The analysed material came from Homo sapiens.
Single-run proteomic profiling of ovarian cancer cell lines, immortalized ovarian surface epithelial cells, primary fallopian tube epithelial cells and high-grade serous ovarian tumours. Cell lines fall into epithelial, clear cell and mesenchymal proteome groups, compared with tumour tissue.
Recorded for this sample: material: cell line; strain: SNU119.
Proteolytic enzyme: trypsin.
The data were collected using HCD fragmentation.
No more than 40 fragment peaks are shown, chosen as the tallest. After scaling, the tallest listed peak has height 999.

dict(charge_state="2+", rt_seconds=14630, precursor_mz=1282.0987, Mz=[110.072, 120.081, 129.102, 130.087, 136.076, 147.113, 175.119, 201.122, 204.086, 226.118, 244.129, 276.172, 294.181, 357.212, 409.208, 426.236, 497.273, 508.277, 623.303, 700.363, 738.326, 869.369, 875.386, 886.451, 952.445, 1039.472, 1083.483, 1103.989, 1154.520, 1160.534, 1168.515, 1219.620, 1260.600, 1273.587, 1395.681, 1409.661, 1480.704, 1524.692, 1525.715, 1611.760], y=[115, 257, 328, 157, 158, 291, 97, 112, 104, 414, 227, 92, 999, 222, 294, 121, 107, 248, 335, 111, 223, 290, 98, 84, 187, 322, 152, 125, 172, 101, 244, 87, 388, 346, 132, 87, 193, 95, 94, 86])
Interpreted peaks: 147.113 is y1 +K, 294.181 is y2 +F, 409.208 is y3 +D, 508.277 is y4 +V, 623.303 is y5 +D, 738.326 is y6 +D, 869.369 is y7 +M, 1039.472 is y9 +GL, 1168.515 is y10 +E, 1409.661 is y12 +QI, 1480.704 is y13 +A, 1103.989 is y20++, 1160.534 is y21++ +L, 244.129 is b2 +(+43.01)-TV, 357.212 is b3 +L, 700.363 is b7, 952.445 is b9 +DH, 1083.483 is b10 +M, 1154.520 is b11 +A, 1395.681 is b13 +QI, 1524.692 is b14 +E, 129.102 is y1-H2O, 130.087 is y1-NH3, 276.172 is y2-H2O, 226.118 is b2-H2O, 426.236 is b4-H2O, 497.273 is b5-H2O, 1273.587 is precursor-NH3++, 201.122 is LS internal, 110.072 is immonium H, 120.081 is immonium F
Peptide: (+43.01)-TVLSANADHMAQIEGLMDDVDFK (confidence 0.99)
Modifications: carbamylation on the N-terminus
Formula: C108H171N29O39S2
Calculated monoisotopic mass: 2562.1730 Da
Mass error: +3.8 ppm
Share of listed intensity explained: 86%
Bond coverage: 15 of 22
Protein match: Hypoxia up-regulated protein 1 (HYOU1, Q9Y4L1)
Taxon: Homo sapiens
Precursor neutral mass: 2562.183 Da